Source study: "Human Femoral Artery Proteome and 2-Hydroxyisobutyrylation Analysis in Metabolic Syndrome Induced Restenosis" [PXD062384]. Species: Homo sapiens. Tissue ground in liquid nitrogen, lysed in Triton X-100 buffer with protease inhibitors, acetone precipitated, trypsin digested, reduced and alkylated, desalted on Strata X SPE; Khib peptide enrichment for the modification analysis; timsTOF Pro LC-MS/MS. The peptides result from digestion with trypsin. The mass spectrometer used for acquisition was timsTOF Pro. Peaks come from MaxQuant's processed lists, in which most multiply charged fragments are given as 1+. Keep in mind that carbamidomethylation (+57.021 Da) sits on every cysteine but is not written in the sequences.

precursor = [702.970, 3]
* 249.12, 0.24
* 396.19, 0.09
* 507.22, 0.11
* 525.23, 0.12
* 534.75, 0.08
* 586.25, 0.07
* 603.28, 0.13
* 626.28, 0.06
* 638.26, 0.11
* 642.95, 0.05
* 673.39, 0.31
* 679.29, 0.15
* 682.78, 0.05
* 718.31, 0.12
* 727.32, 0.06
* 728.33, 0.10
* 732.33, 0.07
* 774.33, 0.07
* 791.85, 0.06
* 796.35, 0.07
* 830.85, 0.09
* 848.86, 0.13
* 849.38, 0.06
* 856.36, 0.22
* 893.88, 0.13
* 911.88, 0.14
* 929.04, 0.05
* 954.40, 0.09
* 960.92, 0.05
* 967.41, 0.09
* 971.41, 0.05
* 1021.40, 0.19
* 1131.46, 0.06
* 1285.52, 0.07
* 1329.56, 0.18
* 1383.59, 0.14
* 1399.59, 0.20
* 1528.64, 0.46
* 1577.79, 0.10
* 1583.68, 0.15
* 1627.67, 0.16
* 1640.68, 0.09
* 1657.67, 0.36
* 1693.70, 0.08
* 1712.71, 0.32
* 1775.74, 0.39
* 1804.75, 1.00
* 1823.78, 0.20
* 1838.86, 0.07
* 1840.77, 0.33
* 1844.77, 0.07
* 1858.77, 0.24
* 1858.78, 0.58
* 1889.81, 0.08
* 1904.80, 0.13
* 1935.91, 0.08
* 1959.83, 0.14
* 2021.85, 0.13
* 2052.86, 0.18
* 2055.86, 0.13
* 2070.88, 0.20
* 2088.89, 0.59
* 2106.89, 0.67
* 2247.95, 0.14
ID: FTFEEAAK[Hex]ECENQDAR
Certainty: 70%
Could also be: other (confidence 30%)
Neutral mass: 2105.888 Da
Explained peaks:
249.12 → b2
396.19 → b3
507.22 → b4-H2O
525.23 → b4
534.75 → b8-H2O 2+
586.25 → y5-NH3
603.28 → y5
679.29 → b10-H2O 2+
682.78 → y10-H2O 2+
718.31 → y11-H2O 2+
727.32 → y11 2+
732.33 → y6
791.85 → y12 2+
796.35 → b7
856.36 → y13 2+
971.41 → y15-H2O 2+
1021.40 → y8
1693.70 → y13-H2O
1840.77 → y14-H2O
1858.77 → y14
1959.83 → y15
2106.89 → precursor